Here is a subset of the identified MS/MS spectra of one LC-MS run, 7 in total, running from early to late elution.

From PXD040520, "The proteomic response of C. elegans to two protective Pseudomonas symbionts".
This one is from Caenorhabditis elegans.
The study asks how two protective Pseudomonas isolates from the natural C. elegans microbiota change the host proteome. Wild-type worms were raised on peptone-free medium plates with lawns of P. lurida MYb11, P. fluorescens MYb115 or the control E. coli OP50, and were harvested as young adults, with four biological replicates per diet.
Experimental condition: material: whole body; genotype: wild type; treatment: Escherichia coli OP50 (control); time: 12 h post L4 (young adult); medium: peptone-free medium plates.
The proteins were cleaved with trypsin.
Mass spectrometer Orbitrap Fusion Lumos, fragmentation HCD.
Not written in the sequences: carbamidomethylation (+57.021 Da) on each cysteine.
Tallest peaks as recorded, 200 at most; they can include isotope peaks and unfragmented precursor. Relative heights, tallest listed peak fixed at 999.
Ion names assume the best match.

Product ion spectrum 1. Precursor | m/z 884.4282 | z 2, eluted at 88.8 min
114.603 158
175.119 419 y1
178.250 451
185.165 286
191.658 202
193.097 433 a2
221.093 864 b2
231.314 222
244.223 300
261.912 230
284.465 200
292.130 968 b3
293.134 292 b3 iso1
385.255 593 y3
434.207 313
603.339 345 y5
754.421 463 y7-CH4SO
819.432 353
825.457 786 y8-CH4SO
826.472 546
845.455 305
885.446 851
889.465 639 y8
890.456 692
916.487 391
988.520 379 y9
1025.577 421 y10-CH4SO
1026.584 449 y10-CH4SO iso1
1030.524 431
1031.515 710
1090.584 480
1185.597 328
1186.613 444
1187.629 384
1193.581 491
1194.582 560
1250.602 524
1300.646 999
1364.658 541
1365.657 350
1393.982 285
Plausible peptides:
- GYALNCTVASQAM(+15.99)PLR (fairly confident, 90%)

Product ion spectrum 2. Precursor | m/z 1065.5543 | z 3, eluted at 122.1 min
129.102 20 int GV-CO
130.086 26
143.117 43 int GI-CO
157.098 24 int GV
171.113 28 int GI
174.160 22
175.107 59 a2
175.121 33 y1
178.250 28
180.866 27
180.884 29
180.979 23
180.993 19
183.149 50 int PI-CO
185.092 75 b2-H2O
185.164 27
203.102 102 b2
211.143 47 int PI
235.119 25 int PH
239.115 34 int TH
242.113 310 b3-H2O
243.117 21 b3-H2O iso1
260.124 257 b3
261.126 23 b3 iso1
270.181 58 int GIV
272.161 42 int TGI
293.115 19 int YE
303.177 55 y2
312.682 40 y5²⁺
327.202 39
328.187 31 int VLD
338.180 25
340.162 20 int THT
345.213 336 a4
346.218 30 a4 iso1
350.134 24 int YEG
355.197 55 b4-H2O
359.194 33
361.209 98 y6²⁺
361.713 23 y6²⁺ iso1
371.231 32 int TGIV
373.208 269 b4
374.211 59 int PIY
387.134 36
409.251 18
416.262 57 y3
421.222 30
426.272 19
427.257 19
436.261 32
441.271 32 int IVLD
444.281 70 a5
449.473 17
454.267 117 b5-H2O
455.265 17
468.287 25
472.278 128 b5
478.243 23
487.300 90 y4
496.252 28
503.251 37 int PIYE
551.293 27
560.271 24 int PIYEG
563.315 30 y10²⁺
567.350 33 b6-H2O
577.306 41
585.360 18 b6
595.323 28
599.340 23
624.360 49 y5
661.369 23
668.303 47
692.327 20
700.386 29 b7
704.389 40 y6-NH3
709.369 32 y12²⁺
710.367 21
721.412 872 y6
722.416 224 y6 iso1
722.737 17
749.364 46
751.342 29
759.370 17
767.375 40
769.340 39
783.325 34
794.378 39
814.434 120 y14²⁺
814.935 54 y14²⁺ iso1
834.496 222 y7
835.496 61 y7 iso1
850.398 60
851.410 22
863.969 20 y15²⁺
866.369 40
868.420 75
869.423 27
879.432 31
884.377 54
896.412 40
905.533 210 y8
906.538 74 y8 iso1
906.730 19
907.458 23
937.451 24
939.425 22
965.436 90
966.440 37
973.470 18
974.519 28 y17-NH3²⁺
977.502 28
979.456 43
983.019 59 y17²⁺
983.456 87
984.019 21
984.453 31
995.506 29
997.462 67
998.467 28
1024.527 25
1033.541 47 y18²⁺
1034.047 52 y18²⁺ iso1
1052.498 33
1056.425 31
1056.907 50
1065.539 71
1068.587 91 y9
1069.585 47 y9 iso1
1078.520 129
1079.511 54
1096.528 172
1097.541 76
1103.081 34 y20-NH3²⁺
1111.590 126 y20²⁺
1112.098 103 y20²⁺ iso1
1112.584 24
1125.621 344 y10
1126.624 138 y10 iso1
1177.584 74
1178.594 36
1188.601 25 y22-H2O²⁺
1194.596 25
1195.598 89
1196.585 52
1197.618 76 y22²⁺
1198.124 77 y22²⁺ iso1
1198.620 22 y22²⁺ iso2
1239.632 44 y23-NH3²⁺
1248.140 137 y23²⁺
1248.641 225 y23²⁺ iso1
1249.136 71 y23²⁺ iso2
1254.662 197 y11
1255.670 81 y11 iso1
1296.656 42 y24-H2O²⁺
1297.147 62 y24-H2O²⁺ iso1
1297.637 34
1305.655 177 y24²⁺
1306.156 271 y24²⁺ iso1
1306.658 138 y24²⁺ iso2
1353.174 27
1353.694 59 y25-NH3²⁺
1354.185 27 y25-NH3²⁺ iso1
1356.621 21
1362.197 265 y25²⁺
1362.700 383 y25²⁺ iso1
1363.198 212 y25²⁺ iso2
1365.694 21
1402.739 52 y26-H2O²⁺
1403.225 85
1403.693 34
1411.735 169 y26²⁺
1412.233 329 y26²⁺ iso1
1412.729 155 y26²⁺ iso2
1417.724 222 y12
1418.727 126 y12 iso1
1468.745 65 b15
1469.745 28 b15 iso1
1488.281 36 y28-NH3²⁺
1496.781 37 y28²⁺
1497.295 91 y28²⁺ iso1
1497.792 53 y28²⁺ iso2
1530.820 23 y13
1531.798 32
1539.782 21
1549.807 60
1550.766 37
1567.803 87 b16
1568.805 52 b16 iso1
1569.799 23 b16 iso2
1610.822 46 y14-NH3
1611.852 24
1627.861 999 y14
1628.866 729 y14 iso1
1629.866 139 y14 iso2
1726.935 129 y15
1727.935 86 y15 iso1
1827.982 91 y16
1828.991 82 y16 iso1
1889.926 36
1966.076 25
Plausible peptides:
- TTGIVLDTGDGVTHTVPIYEGYALPHAIQR (confident, 99%)

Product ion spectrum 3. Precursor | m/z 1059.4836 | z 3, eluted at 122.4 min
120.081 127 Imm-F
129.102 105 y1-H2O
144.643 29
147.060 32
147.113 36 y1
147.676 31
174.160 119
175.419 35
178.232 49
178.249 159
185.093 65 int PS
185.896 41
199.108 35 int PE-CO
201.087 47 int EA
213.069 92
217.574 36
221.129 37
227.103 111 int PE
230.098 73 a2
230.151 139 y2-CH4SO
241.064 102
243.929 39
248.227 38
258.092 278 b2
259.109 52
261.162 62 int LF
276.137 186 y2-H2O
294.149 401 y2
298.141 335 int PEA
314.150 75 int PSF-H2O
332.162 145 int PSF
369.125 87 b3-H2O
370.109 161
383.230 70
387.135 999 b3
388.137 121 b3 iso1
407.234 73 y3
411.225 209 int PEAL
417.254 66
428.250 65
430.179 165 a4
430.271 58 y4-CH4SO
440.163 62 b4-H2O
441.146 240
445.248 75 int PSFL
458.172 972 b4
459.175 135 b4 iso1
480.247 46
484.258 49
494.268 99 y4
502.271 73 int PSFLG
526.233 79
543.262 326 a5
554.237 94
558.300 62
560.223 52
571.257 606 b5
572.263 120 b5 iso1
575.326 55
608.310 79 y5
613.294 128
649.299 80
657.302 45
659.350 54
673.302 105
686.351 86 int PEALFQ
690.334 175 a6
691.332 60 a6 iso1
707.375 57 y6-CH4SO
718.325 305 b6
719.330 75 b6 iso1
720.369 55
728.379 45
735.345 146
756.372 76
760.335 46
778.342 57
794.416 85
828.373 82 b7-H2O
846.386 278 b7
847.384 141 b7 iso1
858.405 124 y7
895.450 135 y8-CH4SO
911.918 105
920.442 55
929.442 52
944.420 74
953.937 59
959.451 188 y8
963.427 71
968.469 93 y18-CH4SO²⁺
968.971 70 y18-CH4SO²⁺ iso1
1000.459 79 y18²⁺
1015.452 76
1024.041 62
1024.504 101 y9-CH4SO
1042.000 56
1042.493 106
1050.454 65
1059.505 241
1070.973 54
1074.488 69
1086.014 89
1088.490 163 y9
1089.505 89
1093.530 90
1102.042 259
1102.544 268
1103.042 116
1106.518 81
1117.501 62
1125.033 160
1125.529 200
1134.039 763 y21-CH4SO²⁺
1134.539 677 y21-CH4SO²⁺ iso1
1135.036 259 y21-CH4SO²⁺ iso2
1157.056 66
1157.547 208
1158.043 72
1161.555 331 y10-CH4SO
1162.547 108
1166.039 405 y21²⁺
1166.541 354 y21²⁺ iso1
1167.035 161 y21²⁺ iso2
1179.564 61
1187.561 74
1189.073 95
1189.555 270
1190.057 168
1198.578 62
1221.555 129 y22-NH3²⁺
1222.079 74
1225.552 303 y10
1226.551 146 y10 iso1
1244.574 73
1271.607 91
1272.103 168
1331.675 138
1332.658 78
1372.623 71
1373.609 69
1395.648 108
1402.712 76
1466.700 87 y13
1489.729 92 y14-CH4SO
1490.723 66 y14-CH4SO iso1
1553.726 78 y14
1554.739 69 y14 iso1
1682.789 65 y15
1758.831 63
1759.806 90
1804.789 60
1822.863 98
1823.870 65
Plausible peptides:
- CPEALFQPSFLGM(+15.99)ESAGIHETSYNSIM(+15.99)K (confident, 99%)

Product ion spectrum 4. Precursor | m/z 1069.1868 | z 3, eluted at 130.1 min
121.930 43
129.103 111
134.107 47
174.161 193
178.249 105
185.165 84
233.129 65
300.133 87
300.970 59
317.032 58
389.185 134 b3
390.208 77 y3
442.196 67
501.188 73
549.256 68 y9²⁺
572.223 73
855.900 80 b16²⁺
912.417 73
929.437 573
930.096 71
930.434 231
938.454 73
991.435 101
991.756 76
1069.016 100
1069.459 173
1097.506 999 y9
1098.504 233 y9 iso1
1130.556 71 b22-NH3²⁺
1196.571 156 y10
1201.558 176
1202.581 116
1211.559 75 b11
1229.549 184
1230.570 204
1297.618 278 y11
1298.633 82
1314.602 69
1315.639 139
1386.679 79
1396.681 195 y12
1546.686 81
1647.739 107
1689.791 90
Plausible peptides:
- MKETAESYLGTTVNNAVVTVPAYFNDSQR (fairly confident, 90%)

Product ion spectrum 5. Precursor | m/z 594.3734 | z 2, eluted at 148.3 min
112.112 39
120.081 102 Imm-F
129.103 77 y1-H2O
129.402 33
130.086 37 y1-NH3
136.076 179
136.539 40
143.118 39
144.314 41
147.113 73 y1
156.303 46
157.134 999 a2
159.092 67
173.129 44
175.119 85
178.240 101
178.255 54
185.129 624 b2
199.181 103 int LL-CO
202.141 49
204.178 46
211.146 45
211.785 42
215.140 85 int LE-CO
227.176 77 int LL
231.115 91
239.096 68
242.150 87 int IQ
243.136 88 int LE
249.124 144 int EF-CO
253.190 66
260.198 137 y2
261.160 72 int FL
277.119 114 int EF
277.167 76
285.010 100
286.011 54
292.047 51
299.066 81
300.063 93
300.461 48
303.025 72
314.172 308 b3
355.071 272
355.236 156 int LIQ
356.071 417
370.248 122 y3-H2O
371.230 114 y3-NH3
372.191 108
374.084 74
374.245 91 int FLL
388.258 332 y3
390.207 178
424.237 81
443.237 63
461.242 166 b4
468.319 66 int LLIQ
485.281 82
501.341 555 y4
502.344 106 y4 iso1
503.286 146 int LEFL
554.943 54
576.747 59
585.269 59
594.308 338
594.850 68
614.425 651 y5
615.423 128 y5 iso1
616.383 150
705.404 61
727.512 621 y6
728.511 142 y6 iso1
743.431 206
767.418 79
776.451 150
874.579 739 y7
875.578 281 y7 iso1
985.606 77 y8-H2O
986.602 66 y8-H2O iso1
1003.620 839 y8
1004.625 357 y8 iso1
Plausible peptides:
- ALEFLLIQLK (confident, 99%)

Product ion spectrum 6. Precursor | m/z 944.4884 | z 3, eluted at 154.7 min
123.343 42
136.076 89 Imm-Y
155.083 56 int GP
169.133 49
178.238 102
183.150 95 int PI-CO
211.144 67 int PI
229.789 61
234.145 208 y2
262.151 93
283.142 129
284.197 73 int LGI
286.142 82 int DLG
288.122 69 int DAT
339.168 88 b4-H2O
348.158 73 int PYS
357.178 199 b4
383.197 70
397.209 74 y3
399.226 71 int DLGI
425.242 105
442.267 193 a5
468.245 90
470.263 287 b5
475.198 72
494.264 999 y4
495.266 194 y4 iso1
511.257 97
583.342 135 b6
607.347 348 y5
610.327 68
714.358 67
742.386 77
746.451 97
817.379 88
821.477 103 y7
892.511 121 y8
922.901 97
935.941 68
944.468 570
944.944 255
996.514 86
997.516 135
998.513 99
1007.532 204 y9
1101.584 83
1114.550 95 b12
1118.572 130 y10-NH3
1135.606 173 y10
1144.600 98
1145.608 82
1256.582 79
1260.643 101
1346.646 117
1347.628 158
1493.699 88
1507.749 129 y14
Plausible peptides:
- ADLGIICGSGLGPIGDTVQDATILPYSK (fairly confident, 90%)

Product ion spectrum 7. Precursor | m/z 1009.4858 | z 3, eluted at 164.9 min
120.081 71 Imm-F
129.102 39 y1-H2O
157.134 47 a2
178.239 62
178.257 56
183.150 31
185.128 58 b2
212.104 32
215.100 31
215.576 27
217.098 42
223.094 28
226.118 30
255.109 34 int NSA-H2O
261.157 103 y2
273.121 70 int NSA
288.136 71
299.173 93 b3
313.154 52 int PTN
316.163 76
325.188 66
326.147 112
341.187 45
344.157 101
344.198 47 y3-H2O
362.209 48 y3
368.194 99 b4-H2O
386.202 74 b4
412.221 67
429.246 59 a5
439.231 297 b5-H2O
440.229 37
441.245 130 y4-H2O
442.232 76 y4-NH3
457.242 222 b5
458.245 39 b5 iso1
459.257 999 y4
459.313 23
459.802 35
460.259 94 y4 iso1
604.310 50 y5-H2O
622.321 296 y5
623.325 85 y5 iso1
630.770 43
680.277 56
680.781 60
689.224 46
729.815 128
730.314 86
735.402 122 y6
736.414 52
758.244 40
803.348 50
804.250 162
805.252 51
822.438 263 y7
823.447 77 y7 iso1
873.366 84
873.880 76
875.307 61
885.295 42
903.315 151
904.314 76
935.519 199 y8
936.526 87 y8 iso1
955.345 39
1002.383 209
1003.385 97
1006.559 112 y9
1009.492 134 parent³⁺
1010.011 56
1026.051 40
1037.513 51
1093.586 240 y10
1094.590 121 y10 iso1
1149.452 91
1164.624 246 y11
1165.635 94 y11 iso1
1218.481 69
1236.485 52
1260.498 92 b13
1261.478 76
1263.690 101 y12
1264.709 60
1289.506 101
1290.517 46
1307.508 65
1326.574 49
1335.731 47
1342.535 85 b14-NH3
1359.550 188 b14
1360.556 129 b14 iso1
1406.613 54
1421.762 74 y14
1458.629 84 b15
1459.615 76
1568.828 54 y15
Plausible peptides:
- AINSAPSDGGCDDVVFSAVASALSLYPTNK (confident, 99%)